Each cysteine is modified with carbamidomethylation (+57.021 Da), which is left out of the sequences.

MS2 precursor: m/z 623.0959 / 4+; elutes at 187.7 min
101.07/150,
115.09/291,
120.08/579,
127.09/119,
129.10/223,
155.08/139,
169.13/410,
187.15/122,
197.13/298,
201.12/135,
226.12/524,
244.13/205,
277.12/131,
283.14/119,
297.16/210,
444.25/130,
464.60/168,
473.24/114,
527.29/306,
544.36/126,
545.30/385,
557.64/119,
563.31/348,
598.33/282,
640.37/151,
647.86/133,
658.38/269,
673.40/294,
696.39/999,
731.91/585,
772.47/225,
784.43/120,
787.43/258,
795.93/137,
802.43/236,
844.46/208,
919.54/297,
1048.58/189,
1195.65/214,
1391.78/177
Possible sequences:
1) KDTVTISGPQAPVFEFVEQLRK (confident, 99%)
Elemental formula: C113H181N29O34
Explained intensity: 95%
Bonds covered: 15 of 21
Neutral mass: 2488.354 Da
Annotated peaks: immonium Q = 101.07; immonium F = 120.08; internal GP-CO = 127.09; y1-H2O = 129.10; internal GP = 155.08; internal PV-CO = 169.13; internal PV = 197.13; internal TV = 201.12; b2-H2O = 226.12; b2 = 244.13; internal FE = 277.12; internal GPQ = 283.14; internal PQA = 297.16; b4 = 444.25; y11³⁺ = 464.60; internal PVFE = 473.24; b5-H2O = 527.29; y4 = 544.36; b5 = 545.30; y14³⁺ = 563.31; b12²⁺ = 598.33; b6-H2O = 640.37; b13²⁺ = 647.86; b6 = 658.38; y5 = 673.40; y11²⁺ = 696.39; y12²⁺ = 731.91; y6 = 772.47; b8-H2O = 784.43; y13-NH3²⁺ = 787.43; y13²⁺ = 795.93; b8 = 802.43; y14²⁺ = 844.46; y7 = 919.54; y8 = 1048.58; b12 = 1195.65; y11 = 1391.78

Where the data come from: Sample origin: Homo sapiens. Recorded for this sample: method: Q Exactive, LC-MS/MS. How were the ions fragmented? By HCD.